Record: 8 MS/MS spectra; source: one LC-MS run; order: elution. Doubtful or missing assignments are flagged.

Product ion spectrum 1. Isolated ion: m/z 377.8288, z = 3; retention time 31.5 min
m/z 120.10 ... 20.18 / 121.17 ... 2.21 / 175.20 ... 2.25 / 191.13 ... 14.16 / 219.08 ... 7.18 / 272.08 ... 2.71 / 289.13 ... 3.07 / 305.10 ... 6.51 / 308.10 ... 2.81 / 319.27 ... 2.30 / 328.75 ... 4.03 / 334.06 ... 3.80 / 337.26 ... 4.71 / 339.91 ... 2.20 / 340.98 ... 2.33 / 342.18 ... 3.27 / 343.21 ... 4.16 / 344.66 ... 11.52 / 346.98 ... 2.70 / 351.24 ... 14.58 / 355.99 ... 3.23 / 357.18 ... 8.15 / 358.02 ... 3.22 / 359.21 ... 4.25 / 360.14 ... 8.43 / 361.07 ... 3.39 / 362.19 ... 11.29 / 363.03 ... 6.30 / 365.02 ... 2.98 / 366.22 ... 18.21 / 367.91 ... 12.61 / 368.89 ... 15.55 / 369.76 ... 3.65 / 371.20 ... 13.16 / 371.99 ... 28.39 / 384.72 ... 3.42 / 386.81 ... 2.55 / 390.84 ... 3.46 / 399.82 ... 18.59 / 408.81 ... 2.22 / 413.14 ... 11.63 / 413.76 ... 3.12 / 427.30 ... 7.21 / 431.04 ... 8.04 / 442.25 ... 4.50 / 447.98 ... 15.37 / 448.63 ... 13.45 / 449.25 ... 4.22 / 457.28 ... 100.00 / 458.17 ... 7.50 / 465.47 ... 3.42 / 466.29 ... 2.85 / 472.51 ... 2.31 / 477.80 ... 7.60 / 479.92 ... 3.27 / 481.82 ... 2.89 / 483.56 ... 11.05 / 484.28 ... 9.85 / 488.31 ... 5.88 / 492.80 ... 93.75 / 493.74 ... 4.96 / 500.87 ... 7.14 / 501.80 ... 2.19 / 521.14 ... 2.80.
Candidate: no peptide assigned

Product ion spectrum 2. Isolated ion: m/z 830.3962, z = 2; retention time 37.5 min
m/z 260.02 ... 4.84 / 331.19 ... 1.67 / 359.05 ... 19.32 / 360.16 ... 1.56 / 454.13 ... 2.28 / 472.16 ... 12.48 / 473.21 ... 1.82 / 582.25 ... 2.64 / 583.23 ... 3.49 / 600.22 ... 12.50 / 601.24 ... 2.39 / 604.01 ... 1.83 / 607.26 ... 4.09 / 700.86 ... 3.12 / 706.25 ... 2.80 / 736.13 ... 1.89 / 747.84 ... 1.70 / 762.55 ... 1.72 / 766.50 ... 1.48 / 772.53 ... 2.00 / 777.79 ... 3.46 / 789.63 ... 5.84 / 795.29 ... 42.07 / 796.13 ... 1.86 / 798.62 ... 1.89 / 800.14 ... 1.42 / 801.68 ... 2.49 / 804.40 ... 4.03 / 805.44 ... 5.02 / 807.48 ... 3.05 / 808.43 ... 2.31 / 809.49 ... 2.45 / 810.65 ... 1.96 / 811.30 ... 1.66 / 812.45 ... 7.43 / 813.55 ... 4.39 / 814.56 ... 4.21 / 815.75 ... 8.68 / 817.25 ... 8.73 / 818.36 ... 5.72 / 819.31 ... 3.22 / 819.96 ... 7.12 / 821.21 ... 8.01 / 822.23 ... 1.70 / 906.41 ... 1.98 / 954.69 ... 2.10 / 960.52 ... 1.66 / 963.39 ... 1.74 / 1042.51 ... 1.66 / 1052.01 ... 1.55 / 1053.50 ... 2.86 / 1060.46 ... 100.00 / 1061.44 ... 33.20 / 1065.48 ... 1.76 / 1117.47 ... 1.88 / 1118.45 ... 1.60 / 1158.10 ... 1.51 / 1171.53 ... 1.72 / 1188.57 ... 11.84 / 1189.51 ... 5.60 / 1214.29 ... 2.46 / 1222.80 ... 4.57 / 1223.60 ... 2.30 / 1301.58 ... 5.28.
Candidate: (+57.02)-SDVLQPGAEVTTDDR (leaning, 70%)
Annotation: 607.26 [y5], 706.25 [y6], 1060.46 [y10], 1188.57 [y11], 1301.58 [y12], 700.86 [y13^2], 260.02 [b2], 359.05 [b3], 472.16 [b4], 600.22 [b5], 1053.50 [b10], 817.25 [y7-H2O], 454.13 [b4-H2O], 582.25 [b5-H2O], 583.23 [b5-NH3], 807.48 [b8-H2O], 821.21 [precursor-H2O^2], 360.16 [b3 isotope], 473.21 [b4 isotope], 601.24 [b5 isotope], 1061.44 [y10 isotope], 1189.51 [y11 isotope]

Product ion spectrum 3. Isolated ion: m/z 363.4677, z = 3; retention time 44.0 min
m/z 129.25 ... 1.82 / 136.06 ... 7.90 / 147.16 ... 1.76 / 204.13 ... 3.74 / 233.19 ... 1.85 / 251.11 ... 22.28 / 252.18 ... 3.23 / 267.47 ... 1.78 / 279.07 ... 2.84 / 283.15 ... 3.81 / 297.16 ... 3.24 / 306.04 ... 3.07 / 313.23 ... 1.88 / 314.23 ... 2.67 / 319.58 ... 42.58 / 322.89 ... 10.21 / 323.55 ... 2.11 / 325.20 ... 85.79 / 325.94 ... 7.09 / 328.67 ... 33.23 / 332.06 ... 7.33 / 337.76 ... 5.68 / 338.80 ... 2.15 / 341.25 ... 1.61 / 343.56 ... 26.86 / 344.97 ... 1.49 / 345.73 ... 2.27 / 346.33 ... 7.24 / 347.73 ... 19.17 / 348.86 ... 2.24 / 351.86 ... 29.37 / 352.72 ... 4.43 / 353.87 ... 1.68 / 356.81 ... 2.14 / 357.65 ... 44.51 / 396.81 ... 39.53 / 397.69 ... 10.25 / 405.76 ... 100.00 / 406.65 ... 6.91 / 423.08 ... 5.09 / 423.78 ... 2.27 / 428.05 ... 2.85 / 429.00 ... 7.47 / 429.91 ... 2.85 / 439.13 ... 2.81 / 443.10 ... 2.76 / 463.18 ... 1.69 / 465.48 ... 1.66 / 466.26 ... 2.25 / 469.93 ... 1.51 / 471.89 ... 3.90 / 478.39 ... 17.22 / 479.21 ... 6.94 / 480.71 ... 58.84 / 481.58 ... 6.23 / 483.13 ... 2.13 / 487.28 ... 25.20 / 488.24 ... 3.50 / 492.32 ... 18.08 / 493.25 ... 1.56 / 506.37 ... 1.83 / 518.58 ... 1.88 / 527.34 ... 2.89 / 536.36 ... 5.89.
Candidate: DYFEEYGK + a calcium ion in place of two protons (+37.947 Da) (site open) (fairly confident, 85%)
Annotation: 204.13 [y2], 405.76 [y6^2], 487.28 [y7^2], 279.07 [b2], 251.11 [a2], 357.65 [precursor-H2O^3], 136.06 [imm(Y)]

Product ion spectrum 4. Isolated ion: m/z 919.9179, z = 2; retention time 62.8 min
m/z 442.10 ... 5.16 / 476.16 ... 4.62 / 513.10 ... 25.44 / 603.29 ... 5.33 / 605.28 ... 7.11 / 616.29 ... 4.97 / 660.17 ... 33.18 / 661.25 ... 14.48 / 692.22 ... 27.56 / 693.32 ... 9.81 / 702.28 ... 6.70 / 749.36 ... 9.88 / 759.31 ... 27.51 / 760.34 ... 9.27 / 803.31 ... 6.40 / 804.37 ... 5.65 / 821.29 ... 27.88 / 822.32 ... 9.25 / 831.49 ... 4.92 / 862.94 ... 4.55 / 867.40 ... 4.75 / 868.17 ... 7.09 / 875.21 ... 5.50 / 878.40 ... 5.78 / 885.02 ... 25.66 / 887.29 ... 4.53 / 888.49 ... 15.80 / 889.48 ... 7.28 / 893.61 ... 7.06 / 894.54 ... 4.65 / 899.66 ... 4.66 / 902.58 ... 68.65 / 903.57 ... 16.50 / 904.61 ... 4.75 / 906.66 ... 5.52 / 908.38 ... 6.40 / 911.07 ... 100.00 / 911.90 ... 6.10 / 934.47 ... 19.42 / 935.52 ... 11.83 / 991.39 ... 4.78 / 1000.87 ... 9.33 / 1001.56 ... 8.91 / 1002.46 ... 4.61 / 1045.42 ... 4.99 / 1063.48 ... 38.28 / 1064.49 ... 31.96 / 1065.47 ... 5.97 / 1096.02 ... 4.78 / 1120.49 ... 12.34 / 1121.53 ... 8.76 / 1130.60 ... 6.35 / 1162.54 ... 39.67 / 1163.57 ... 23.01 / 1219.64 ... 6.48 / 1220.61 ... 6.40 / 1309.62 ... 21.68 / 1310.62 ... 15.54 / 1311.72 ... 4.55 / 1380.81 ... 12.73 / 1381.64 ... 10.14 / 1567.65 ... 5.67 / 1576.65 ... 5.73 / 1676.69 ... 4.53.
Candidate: QSGE(+57.02)AFVELESEDDVK (tentative, 50%); alternatively (+57.02)-QSGEAFVELESEDDVK (doubtful, 20%)
Same sequence; the site is what is uncertain.
Annotation (best match): 476.16 [y4], 605.28 [y5], 692.22 [y6], 821.29 [y7], 934.47 [y8], 1063.48 [y9], 1162.54 [y10], 1309.62 [y11], 1380.81 [y12], 803.31 [y7-H2O], 1045.42 [y9-H2O], 442.10 [b4-NH3], 513.10 [b5-NH3], 660.17 [b6-NH3], 759.31 [b7-NH3], 1001.56 [b9-NH3], 1130.60 [b10-NH3], 1576.65 [b14-NH3], 911.07 [precursor-H2O^2], 661.25 [b6-NH3 isotope], 693.32 [y6 isotope], 760.34 [b7-NH3 isotope], 822.32 [y7 isotope], 935.52 [y8 isotope], 1002.46 [b9-NH3 isotope], 1064.49 [y9 isotope], 1163.57 [y10 isotope], 1310.62 [y11 isotope], 1381.64 [y12 isotope]

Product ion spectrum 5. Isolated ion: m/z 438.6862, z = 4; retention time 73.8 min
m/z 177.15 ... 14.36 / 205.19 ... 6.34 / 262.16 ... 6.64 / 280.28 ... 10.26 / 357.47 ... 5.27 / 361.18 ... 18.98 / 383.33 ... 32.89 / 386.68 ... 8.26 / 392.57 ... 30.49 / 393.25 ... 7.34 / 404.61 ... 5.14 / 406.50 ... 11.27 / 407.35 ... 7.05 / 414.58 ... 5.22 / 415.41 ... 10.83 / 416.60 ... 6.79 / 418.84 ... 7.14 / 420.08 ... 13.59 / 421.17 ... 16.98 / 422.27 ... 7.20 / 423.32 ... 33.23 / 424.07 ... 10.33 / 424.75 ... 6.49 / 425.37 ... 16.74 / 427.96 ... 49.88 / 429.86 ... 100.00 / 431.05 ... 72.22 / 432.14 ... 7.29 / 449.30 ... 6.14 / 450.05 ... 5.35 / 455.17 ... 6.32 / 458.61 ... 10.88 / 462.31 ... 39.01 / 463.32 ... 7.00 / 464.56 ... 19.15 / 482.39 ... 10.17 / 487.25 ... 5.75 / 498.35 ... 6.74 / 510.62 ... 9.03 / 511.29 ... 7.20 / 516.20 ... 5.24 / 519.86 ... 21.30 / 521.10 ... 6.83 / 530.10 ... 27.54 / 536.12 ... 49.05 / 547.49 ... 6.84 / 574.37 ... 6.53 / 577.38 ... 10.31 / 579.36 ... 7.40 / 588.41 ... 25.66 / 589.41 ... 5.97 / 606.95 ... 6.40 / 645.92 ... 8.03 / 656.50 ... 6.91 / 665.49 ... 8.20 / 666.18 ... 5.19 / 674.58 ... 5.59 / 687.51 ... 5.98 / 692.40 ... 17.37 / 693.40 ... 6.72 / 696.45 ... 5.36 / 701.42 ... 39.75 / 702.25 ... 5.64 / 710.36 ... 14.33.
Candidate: GFAFVTFDDHDTVDK with a calcium ion in place of two protons (+37.947 Da) (unlocalised) (fairly confident, 90%)
Annotation: 262.16 [y2], 361.18 [y3], 462.31 [y4], 577.38 [y5], 415.41 [y7^2], 665.49 [y11^2], 205.19 [b2], 423.32 [b4], 519.86 [b9^2], 588.41 [b10^2], 645.92 [b11^2], 177.15 [a2], 463.32 [y4 isotope]

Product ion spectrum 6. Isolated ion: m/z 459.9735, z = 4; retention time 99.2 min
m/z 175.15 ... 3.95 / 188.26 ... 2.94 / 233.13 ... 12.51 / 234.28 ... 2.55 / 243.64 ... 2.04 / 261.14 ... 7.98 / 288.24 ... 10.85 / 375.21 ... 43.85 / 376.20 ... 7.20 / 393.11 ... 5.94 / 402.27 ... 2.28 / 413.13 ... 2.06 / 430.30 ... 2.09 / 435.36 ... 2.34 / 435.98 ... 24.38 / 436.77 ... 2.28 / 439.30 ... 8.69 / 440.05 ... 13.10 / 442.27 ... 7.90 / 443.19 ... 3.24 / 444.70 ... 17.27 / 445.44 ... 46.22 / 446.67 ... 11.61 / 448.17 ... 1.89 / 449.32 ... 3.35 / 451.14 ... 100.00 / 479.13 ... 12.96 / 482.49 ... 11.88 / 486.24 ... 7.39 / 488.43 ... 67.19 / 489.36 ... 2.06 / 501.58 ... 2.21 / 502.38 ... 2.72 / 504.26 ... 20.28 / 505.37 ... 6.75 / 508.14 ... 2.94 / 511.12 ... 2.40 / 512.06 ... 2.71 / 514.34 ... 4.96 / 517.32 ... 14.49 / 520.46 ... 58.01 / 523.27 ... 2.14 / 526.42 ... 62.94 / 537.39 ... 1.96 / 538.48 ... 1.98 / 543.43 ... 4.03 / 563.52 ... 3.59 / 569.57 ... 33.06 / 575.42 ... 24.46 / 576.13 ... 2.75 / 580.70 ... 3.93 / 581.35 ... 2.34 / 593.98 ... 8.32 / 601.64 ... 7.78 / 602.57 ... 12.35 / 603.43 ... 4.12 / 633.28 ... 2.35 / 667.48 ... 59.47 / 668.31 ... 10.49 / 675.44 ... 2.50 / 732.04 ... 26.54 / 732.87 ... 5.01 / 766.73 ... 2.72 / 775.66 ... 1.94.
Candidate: LFIGGLSFETTEESLR + a calcium ion in place of two protons (+37.947 Da) (site open) (fairly confident, 90%)
Annotation: 175.15 [y1], 288.24 [y2], 375.21 [y3], 504.26 [y4], 575.42 [y9^2], 675.44 [y11^2], 261.14 [b2], 667.48 [b12^2], 732.04 [b13^2], 486.24 [y4-H2O], 233.13 [a2], 376.20 [y3 isotope], 505.37 [y4 isotope]

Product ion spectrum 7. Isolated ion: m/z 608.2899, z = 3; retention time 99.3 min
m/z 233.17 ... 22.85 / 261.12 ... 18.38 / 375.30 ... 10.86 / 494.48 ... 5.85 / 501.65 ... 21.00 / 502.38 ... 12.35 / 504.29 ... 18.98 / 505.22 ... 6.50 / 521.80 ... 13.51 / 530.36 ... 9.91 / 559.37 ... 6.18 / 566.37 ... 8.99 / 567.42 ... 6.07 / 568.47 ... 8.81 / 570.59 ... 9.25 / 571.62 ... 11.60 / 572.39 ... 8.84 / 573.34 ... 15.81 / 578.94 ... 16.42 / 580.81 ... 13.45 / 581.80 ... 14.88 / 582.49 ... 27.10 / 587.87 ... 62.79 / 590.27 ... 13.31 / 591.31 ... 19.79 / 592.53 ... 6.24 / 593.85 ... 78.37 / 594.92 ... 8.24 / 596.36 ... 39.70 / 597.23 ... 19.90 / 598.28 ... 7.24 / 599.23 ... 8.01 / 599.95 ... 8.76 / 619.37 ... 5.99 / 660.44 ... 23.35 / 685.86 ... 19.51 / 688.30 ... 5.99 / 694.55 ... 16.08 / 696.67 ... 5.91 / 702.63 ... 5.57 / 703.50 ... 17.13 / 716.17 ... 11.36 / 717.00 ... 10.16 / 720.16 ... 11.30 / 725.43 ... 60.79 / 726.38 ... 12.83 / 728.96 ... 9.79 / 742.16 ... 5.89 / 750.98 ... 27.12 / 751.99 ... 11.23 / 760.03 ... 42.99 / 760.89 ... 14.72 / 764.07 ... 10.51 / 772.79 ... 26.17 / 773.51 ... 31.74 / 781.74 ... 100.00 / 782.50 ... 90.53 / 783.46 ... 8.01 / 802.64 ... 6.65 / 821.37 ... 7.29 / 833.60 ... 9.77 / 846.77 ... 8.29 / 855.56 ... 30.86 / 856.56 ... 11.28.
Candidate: unidentified

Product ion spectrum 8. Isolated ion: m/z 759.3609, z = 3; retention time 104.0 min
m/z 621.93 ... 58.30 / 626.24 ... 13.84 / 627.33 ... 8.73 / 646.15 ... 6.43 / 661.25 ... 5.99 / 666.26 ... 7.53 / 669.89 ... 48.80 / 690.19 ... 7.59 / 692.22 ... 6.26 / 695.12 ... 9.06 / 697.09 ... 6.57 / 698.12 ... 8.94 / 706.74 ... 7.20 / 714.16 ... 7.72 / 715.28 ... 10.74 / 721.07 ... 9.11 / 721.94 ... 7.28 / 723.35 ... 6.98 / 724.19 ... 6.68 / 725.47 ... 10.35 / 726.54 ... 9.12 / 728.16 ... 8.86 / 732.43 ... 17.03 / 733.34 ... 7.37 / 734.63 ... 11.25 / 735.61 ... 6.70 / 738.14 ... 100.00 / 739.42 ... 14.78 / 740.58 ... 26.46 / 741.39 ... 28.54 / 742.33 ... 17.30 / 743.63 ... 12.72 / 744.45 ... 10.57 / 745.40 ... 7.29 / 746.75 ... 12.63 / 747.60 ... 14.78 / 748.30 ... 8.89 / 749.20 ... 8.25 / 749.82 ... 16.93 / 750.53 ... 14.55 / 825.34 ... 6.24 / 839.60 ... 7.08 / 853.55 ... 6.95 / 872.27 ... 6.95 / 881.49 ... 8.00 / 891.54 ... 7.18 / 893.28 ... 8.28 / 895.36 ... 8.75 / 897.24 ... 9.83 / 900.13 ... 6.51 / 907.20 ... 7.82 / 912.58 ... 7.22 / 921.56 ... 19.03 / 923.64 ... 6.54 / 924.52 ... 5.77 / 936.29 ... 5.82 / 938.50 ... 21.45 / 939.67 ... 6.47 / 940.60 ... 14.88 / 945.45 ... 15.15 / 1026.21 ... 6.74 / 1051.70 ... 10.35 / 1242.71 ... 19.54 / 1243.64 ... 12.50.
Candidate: (+57.02)-HDELADSLPC(+57.02)AEGEFIFLR (doubtful, 35%)
Annotation: 881.49 [y7], 669.89 [y11^2], 738.14 [b6], 825.34 [b7], 938.50 [b8], 921.56 [b16^2], 1051.70 [b18^2], 939.67 [b8 isotope]

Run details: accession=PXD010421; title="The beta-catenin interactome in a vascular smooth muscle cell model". Organism(s): Rattus norvegicus. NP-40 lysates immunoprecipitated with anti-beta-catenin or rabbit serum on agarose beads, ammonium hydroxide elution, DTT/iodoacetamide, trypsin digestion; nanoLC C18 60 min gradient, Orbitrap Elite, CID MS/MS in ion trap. The sample: strain: A10 (ATCC CRL-1476); material: aortic vascular smooth muscle cells; medium: high glucose DMEM with 10% fetal bovine serum; treatment: rabbit serum control pull-down; extract: immunoprecipitate eluate. The proteins underwent trypsin digestion. These are CID spectra acquired on LTQ Orbitrap Elite. Fragment m/z values are accurate only to about 0.5.